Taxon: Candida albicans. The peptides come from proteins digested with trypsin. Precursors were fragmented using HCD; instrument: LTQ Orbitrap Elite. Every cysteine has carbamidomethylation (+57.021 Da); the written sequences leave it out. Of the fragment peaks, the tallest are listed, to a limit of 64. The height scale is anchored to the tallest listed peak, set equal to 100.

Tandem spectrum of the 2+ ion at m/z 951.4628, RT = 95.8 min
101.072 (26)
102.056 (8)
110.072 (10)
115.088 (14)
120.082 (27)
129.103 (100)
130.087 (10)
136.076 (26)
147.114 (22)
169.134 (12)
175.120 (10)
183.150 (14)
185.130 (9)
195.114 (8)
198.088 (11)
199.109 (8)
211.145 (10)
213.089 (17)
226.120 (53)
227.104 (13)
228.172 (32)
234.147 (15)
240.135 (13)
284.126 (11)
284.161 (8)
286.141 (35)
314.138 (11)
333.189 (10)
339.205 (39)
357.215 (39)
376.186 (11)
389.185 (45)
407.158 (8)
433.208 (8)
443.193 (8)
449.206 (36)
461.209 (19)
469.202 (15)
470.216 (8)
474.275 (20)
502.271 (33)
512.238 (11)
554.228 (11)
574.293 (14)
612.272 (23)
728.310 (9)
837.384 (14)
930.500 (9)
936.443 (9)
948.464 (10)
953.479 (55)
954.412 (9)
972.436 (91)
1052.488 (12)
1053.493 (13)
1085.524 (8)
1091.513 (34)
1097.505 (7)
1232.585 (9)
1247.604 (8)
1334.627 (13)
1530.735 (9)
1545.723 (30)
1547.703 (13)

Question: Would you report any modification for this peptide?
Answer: The answer is no.

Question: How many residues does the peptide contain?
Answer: Length: 16 residues.

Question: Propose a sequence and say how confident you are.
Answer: VKEPESFIPFSEYDSK
Match confidence: 99%

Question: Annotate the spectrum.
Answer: 129.103 y1-H2O; 972.436 y8; 357.215 b3; 339.205 b3-H2O; 228.172 b2; 1545.723 y13; 120.082 Imm-F; 136.076 Imm-Y; 147.114 y1; 461.209 int. PESF; 234.147 y2; 574.293 int. PESFI; 314.138 int. PES; 512.238 y4; 130.087 y1-NH3; 211.145 b2-NH3; 728.310 y6; 930.500 b8; 954.412 y8-H2O; 1232.585 y10; 1085.524 y9; 102.056 Imm-E